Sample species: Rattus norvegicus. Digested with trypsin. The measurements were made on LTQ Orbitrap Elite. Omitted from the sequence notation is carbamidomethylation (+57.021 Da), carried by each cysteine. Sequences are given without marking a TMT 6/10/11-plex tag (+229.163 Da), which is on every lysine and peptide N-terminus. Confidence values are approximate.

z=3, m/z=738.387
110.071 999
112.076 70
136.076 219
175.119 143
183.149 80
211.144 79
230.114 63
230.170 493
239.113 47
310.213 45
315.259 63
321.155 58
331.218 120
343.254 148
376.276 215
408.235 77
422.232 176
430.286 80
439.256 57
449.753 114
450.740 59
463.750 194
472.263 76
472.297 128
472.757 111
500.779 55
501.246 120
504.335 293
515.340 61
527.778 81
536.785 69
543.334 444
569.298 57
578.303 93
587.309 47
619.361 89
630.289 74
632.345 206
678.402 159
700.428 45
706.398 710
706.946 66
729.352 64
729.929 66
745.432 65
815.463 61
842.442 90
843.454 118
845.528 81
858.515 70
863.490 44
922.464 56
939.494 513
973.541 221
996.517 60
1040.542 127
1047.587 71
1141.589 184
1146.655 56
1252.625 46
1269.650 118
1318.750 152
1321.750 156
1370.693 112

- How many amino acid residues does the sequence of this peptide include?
  16 amino acid residues.

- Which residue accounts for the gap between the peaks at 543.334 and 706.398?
  Between the peaks lies a gap of 163.064, matching tyrosine (Y), for which the residue mass is 163.063.

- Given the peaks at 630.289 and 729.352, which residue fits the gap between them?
  Difference 99.063, in line with valine (V) (residue mass 99.068).

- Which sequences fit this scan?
  LEAYHTQTTPLVEYYR
Estimated probability: 99%

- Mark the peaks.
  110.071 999 [immonium H]
112.076 70 [unknown]
136.076 219 [immonium Y]
175.119 143 [y1]
183.149 80 [int(PL-CO)]
211.144 79 [int(PL)]
230.114 63 [int(TQ)]
230.170 493 [cleaved tag]
239.113 47 [int(HT)]
310.213 45 [int(PLV)]
315.259 63 [a1]
321.155 58 [y2-NH3]
331.218 120 [unknown]
343.254 148 [b1]
376.276 215 [unknown]
408.235 77 [unknown]
422.232 176 [b5++]
430.286 80 [unknown]
439.256 57 [int(PLVE)]
449.753 114 [unknown]
450.740 59 [unknown]
463.750 194 [b6-H2O++]
472.263 76 [unknown]
472.297 128 [b2]
472.757 111 [b6++]
500.779 55 [unknown]
501.246 120 [y3]
504.335 293 [unknown]
515.340 61 [a3]
527.778 81 [b7-H2O++]
536.785 69 [b7++]
543.334 444 [b3]
569.298 57 [unknown]
578.303 93 [b8-H2O++]
587.309 47 [b8++]
619.361 89 [unknown]
630.289 74 [y4]
632.345 206 [unknown]
678.402 159 [a4]
700.428 45 [unknown]
706.398 710 [b4]
706.946 66 [unknown]
729.352 64 [y5]
729.929 66 [unknown]
745.432 65 [unknown]
815.463 61 [a5]
842.442 90 [y6]
843.454 118 [b5]
845.528 81 [unknown]
858.515 70 [unknown]
863.490 44 [unknown]
922.464 56 [y7-NH3]
939.494 513 [y7]
973.541 221 [unknown]
996.517 60 [unknown]
1040.542 127 [y8]
1047.587 71 [unknown]
1141.589 184 [y9]
1146.655 56 [unknown]
1252.625 46 [y10-NH3]
1269.650 118 [y10]
1318.750 152 [unknown]
1321.750 156 [unknown]
1370.693 112 [y11]

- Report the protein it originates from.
  Adenylate kinase 2, mitochondrial (Ak2, P29410), residues 187 to 202.